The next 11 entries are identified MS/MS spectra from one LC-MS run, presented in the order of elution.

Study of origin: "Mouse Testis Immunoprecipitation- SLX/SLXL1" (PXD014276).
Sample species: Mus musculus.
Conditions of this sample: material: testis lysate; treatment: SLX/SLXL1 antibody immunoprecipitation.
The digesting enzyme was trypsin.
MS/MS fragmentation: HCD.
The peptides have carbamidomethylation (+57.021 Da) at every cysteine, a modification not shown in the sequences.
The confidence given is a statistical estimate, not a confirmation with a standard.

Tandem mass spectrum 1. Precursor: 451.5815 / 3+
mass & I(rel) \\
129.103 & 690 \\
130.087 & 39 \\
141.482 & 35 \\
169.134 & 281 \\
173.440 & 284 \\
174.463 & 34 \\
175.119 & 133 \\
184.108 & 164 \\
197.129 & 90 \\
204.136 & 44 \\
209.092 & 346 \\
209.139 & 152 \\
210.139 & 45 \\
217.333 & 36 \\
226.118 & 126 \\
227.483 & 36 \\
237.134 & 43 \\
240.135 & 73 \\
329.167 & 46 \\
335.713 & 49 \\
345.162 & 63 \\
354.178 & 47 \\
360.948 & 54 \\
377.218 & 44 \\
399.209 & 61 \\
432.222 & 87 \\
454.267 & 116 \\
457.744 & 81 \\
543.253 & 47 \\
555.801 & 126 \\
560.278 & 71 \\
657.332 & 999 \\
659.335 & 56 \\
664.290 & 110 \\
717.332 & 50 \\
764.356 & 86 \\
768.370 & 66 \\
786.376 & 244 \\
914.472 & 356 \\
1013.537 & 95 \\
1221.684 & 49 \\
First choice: NKPVKEPQQER [0.99]
Theoretical neutral mass: 1351.7208 Da; Protein: Acrosin (Acr, P23578); Species: Mus musculus; Measured neutral mass: 1351.723 Da
Matched peaks: 169.134: internal PV-CO, 175.119: y1+, 197.129: internal PV, 226.118: b2-NH3+, 329.167: y5++, 354.178: internal PQQ, 432.222: y3+, 454.267: internal PVKE, 457.744: y7++, 543.253: y4-NH3+, 555.801: y9++, 560.278: y4+, 657.332: y5+, 768.370: y6-H2O+, 786.376: y6+, 914.472: y7+, 1013.537: y8+

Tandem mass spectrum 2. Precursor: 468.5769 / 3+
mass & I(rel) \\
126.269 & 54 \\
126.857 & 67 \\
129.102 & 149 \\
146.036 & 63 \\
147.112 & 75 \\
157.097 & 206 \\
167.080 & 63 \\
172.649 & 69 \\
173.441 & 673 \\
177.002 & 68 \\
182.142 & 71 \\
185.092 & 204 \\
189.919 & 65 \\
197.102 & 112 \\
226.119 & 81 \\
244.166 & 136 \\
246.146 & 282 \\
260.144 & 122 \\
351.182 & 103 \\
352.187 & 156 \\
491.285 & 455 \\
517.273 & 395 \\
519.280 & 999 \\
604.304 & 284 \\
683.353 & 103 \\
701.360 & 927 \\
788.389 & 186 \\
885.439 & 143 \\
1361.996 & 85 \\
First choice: GRPAHPSPSPTGSR [0.90]
Theoretical neutral mass: 1402.7066 Da; Protein: Centrosomal protein CCDC61 (Ccdc61, Q3UJV1); Species: Mus musculus; Measured neutral mass: 1402.709 Da
Matched peaks: 157.097: internal PS-CO, 167.080: internal PS-H2O, 185.092: internal PS, 197.102: b2-NH3+, 260.144: b5++, 351.182: y7++, 352.187: b7++, 491.285: a5+, 517.273: y5+, 519.280: b5+, 604.304: y6+, 683.353: y7-H2O+, 701.360: y7+, 788.389: y8+, 885.439: y9+

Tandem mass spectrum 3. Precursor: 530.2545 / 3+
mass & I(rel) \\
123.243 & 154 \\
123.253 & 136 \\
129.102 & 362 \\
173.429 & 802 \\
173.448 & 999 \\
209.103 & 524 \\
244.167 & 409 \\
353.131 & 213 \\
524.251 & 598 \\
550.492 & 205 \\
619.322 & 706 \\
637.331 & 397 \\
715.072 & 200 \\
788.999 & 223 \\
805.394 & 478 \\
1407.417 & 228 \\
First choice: AHSVEIM[+15.9949]GESCKPK [0.90]
Theoretical neutral mass: 1587.7385 Da; Protein: Tudor domain-containing protein 6 (Tdrd6, F2Z429); Species: Mus musculus; Measured neutral mass: 1587.742 Da
Matched peaks: 129.102: y1-H2O+, 209.103: b2+, 244.167: y2+, 524.251: b5+, 619.322: y5+, 637.331: b6+, 805.394: y7+

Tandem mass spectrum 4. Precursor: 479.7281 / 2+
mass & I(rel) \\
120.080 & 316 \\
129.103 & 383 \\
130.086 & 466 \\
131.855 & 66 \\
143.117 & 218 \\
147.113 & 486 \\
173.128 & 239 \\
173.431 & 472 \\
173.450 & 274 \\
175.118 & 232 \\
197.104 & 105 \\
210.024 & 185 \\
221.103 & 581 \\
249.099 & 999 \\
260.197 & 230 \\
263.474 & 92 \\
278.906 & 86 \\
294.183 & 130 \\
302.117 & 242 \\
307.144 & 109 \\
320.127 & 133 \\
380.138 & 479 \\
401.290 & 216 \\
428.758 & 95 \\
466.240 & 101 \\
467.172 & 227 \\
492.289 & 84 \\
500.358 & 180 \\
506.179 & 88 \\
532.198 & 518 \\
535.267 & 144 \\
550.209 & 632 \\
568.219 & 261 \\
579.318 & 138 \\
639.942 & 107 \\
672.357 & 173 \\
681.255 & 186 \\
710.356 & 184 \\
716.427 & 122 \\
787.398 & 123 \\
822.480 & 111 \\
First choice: [-17.0265]-QHMSTMIK [0.99]
Theoretical neutral mass: 957.4412 Da; Protein: CDK5 regulatory subunit-associated protein 2 (Cdk5rap2, Q8K389); Species: Mus musculus; Measured neutral mass: 957.442 Da
Matched peaks: 129.103: y1-H2O+, 130.086: y1-NH3+, 147.113: y1+, 221.103: a2+, 249.099: b2+, 260.197: y2+, 302.117: internal MST-H2O, 320.127: internal MST, 380.138: b3+, 467.172: b4+, 492.289: y4+, 550.209: b5-H2O+, 568.219: b5+, 579.318: y5+, 681.255: b6-H2O+, 710.356: y6+

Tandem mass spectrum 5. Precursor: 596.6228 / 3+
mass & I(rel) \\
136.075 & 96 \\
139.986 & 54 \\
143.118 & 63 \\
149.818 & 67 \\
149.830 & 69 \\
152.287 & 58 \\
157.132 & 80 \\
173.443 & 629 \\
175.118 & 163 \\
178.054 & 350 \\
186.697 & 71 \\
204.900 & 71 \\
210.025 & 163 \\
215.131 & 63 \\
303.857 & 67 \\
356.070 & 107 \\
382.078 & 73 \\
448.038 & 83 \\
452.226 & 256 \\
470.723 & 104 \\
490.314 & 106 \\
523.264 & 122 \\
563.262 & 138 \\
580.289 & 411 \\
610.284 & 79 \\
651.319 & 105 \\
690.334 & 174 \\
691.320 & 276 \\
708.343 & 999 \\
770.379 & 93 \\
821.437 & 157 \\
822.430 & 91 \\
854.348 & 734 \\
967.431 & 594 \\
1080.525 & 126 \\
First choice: ALQHCEDLIQQYNR [0.99]
Theoretical neutral mass: 1786.8421 Da; Protein: Wings apart-like protein homolog (Wapl, Q65Z40); Species: Mus musculus; Measured neutral mass: 1786.847 Da
Matched peaks: 136.075: Imm-Y, 157.132: a2+, 175.118: y1+, 452.226: y3+, 563.262: y4-NH3+, 580.289: y4+, 610.284: b5+, 691.320: y5-NH3+, 708.343: y5+, 821.437: y6+, 854.348: b7+, 967.431: b8+, 1080.525: b9+

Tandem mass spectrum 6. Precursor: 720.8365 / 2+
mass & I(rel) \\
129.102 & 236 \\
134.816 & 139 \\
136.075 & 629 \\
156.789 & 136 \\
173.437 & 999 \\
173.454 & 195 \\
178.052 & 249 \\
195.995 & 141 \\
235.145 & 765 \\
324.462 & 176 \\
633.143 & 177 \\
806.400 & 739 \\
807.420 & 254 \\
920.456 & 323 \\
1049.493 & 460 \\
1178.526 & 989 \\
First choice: YVEENPLYEER [0.90]
Theoretical neutral mass: 1439.6569 Da; Protein: Zinc finger protein 318 (Znf318, Q99PP2); Species: Mus musculus; Measured neutral mass: 1439.658 Da
Matched peaks: 136.075: Imm-Y, 235.145: a2+, 806.400: y6+, 920.456: y7+, 1049.493: y8+, 1178.526: y9+

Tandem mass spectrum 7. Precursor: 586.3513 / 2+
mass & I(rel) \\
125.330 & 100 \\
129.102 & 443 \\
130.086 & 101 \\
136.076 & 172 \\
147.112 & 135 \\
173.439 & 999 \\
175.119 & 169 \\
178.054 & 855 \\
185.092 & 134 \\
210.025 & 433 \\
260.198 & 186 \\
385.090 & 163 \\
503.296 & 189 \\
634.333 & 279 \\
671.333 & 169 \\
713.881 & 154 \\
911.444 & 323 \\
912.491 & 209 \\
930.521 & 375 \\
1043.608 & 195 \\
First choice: KLELEEAVLK [0.90]
Theoretical neutral mass: 1170.6860 Da; Protein: Coiled-coil domain-containing protein 183 (Ccdc183, A2AJB1); Species: Mus musculus; Measured neutral mass: 1170.688 Da
Matched peaks: 129.102: y1-H2O+, 130.086: y1-NH3+, 147.112: y1+, 260.198: y2+, 912.491: b8+, 930.521: y8+, 1043.608: y9+

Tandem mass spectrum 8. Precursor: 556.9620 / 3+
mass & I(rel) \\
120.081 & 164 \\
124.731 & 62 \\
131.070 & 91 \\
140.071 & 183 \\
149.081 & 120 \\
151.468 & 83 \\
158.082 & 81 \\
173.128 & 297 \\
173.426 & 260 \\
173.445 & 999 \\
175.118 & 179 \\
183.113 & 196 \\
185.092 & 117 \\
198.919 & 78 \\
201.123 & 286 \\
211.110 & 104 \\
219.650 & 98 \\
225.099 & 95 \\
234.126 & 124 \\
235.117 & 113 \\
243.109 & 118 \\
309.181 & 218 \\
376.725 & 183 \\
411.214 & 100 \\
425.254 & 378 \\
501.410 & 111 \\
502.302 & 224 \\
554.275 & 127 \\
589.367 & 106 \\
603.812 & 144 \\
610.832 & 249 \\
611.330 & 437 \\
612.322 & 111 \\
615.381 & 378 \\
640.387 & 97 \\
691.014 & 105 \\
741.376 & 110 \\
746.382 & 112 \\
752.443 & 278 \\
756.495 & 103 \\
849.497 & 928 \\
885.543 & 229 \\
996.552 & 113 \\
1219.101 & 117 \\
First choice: ETSIQNFPHIEVVR [0.90]
Theoretical neutral mass: 1667.8631 Da; Protein: DNA endonuclease RBBP8 (Rbbp8, Q80YR6); Species: Mus musculus; Measured neutral mass: 1667.864 Da
Matched peaks: 120.081: Imm-F, 175.118: y1+, 376.725: y6++, 425.254: y7++, 502.302: y4+, 610.832: y10-H2O++, 611.330: y10-NH3++, 615.381: y5+, 752.443: y6+, 849.497: y7+, 996.552: y8+

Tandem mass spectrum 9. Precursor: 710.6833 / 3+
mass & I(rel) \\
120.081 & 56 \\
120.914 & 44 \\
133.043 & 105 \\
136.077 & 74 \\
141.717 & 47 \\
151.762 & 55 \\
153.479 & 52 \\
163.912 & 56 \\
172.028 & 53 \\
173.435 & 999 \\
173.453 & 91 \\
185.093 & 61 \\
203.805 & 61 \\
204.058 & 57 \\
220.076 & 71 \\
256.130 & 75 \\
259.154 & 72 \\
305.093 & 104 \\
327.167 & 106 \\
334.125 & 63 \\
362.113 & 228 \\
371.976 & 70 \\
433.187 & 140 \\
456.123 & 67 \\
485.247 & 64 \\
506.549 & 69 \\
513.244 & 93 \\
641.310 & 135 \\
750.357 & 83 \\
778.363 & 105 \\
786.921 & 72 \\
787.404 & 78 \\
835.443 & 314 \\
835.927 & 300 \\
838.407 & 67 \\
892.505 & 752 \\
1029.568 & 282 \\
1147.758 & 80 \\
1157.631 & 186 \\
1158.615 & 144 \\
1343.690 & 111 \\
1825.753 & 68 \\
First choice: CSGGVPSAAWQHPFLNVFR [0.90]
Theoretical neutral mass: 2129.0265 Da; Protein: WD repeat-containing protein 90 (Wdr90, Q6ZPG2); Species: Mus musculus; Measured neutral mass: 2129.028 Da
Matched peaks: 120.081: Imm-F, 133.043: a1+, 220.076: a2+, 256.130: internal PSA, 305.093: b3+, 327.167: internal PSAA, 362.113: b4+, 641.310: internal PSAAWQ, 786.921: y13++, 835.443: y14++, 892.505: y7+, 1029.568: y8+, 1157.631: y9+, 1343.690: y10+

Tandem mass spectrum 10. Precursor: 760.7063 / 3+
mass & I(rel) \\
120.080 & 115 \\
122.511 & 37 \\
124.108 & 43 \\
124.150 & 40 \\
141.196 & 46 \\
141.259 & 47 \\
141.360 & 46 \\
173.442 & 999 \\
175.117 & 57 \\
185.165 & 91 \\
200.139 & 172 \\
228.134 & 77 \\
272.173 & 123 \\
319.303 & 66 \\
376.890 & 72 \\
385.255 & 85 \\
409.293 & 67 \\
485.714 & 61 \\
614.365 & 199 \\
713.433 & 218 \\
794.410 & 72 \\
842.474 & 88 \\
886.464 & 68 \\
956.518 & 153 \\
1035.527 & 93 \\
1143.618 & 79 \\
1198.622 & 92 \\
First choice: NIEGCTFLFNQNEVTQLPR [0.99]
Theoretical neutral mass: 2279.1005 Da; Protein: Protein FAM227B (Fam227b, Q9D518); Species: Mus musculus; Measured neutral mass: 2279.097 Da
Matched peaks: 120.080: Imm-F, 175.117: y1+, 200.139: a2+, 228.134: b2+, 272.173: y2+, 385.255: y3+, 614.365: y5+, 713.433: y6+, 794.410: y13-H2O++, 842.474: y7+, 956.518: y8+, 1198.622: y10+

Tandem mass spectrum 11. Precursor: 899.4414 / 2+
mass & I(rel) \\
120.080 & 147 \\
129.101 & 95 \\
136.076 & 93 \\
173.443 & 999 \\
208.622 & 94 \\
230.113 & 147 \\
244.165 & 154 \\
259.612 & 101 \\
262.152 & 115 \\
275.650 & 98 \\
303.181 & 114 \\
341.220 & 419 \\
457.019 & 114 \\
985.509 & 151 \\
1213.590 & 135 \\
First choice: MPDLQLDWTLEDPPK [0.90]
Theoretical neutral mass: 1796.8655 Da; Protein: Vinexin (Sorbs3, Q9R1Z8); Species: Mus musculus; Measured neutral mass: 1796.868 Da
Matched peaks: 129.101: y1-H2O+, 244.165: y2+, 341.220: y3+, 985.509: y8+, 1213.590: b10+